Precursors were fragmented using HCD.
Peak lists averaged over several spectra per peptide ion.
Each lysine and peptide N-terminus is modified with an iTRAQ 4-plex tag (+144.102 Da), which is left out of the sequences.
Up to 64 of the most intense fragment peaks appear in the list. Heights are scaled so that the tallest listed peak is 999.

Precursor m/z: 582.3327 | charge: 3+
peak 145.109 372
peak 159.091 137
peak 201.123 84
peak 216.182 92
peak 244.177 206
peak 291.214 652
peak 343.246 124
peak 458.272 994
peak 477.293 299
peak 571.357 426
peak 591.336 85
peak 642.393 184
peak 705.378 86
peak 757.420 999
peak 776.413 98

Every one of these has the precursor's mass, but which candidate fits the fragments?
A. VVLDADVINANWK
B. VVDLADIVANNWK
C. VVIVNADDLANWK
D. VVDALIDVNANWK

VVDLADIVANNWK, candidate B.

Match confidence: confident
Fragment ions: y1 at 291.214, y2 at 477.293, y3 at 591.336, y4 at 705.378, y5 at 776.413, b1 at 244.177, b2 at 343.246, b3 at 458.272, b4 at 571.357, b5 at 642.393, b6 at 757.420, a1 at 216.182, imm W at 159.091, cleaved tag at 145.109